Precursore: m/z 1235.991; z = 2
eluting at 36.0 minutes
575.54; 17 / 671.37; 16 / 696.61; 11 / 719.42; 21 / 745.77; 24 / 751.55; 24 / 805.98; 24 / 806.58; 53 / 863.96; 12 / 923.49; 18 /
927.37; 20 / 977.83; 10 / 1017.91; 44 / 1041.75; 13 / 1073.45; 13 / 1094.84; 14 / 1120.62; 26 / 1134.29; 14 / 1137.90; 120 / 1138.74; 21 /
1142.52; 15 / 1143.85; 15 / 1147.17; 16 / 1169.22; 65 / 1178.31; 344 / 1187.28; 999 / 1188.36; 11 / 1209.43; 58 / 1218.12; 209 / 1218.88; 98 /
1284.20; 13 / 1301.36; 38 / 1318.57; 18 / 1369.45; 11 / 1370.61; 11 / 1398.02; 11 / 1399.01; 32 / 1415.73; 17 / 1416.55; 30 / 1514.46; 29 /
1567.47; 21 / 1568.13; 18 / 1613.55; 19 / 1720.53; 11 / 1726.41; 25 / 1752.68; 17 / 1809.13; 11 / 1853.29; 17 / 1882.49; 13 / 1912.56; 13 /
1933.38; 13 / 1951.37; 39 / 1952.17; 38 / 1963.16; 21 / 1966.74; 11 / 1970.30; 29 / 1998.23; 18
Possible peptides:
1) SPAYTPQNVDS[Phospho]ES[Phospho]ESGSSIAER (confidence 80%)
2) SPAYT[Phospho]PQNVDSES[Phospho]ESGSSIAER (confidence 10%)
3) SPAYTPQNVDS[Phospho]ESES[Phospho]GSSIAER (confidence 5%)
The fragments leave the site open.
Taxon: Mus musculus
Measured neutral mass: 2469.967 Da
Peak identities (best match):
ion	m/z
y7	719.42
y8	806.58
y17-98^2+	927.37
y18-18^2+	1017.91
b11-98	1142.52
parent-98^2+	1187.28
y14-98	1514.46
b14-98	1567.47
b15	1752.68

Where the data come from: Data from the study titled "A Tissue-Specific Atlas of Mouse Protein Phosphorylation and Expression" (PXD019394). The specimen is from Mus musculus. Experimental condition: run type: fraction series; material: testis; extract: phosphopeptides, SCX-IMAC enrichment; fraction: 2. enzyme=trypsin. Setup: LTQ Orbitrap, CID. The fragment scans are low resolution (about ±0.5 m/z).